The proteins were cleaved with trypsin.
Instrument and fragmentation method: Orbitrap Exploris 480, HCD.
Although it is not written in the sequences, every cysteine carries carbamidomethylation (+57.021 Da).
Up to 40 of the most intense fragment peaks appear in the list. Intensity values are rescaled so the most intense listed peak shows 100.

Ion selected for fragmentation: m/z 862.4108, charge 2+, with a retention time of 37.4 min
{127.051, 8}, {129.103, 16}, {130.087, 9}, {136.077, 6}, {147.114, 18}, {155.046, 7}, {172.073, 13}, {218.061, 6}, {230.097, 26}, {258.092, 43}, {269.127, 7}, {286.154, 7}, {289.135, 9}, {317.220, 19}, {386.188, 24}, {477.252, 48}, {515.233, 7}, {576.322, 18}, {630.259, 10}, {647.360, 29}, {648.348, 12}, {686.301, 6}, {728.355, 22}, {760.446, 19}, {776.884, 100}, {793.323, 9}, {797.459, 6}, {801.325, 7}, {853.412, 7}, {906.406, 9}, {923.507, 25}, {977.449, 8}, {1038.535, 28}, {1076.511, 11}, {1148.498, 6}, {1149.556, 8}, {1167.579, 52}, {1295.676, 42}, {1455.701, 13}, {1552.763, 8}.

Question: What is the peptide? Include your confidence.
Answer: GNPCKEDYLAVCGLK 99%

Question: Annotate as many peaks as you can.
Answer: 129.103: y1-H2O | 130.087: y1-NH3 | 136.077: Imm-Y | 147.114: y1 | 155.046: b2-NH3 | 172.073: b2 | 218.061: internal-CG | 230.097: internal-PC-CO | 258.092: internal-PC | 269.127: b3 | 289.135: internal-CK | 317.220: y3 | 386.188: internal-PCK | 477.252: y4 | 515.233: internal-PCKE | 576.322: y5 | 630.259: internal-PCKED | 647.360: y6 | 686.301: b6 | 728.355: y12(2+) | 760.446: y7 | 776.884: y13(2+) | 793.323: internal-PCKEDY | 801.325: b7 | 853.412: precursor-H2O(2+) | 923.507: y8 | 1038.535: y9 | 1167.579: y10 | 1295.676: y11 | 1455.701: y12 | 1552.763: y13

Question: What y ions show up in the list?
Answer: y1, y3, y4, y5, y6, y7, y8, y9, y10, y11, y12 and y13.